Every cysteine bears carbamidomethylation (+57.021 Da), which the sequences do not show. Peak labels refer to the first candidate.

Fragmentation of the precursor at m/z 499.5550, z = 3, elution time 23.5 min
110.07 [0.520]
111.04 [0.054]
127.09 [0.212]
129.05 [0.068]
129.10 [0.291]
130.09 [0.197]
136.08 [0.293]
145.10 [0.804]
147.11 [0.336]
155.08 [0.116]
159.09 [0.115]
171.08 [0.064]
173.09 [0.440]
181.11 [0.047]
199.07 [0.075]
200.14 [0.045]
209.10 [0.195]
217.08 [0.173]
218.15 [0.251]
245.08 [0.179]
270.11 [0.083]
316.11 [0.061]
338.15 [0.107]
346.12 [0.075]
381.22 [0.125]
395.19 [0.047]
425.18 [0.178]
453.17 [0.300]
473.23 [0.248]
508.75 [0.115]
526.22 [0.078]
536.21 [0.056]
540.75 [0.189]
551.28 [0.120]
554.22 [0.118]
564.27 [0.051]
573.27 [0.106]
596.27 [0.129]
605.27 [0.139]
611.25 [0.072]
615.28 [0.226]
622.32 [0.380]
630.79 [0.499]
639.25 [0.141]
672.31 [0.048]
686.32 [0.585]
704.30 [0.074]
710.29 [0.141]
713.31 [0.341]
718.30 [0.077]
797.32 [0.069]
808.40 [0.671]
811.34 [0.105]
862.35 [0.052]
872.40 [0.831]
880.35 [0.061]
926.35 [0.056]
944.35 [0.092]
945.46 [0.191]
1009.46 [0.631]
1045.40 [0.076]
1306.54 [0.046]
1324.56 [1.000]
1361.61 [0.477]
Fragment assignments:
147.11,y1
218.15,y2
381.22,y3
615.28,y5
686.32,y6
872.40,y7
1009.46,y8
540.75,y9++
605.27,y10++
1324.56,y11
713.31,y12++
173.09,b2
811.34,b7
129.10,y1-H2O
130.09,y1-NH3
200.14,y2-H2O
551.28,y5-CH4SO
622.32,y6-CH4SO
808.40,y7-CH4SO
945.46,y8-CH4SO
508.75,y9-CH4SO++
573.27,y10-CH4SO++
596.27,y10-H2O++
1361.61,y12-CH4SO
704.30,y12-H2O++
155.08,b2-H2O
270.11,b3-H2O
145.10,a2
181.11,int(AH-CO)
199.07,int(TD-H2O)
209.10,int(AH)
217.08,int(TD)
245.08,int(DE)
316.11,int(DEA)
338.15,int(EAH)
346.12,int(TDE)
395.19,int(AHW)
453.17,int(DEAH)
110.07,Imm-H
136.08,Imm-Y
159.09,Imm-W
Suggested sequence: ATDEAHWASM(ox)YAK
Confidence in the match: 99%
Could also be: n/a
Modified residues: oxidation on M10
Elemental formula: C65H93N17O22S
Theoretical neutral mass: 1495.6402 Da
Precursor error: +2.0 ppm
Cleavages seen: 11 of 12
Protein: MIF4G domain-containing protein (SMACR_02142, A0A8S8ZRA9)
Organism: Sordaria macrospora

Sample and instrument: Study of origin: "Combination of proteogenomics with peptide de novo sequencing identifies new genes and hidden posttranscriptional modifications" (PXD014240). Sample organism: Sordaria macrospora. Proteogenomics study refining the genome annotation of the model fungus Sordaria macrospora by combining database searches, six-frame translation and de novo peptide sequencing. Wild-type mycelium was grown in different media (BMM, CM, SWG) and for different times (2 to 7 days) to cover developmental and physiological states, including detection of A-to-I RNA editing events. Recorded for this sample: strain: R19027 (wild type); genotype: wild type; genome: PRJNA391581; material: mycelium; time: 7 days; medium: BMM liquid medium; method: trypsin digestion, pH 8. The digest was prepared with trypsin.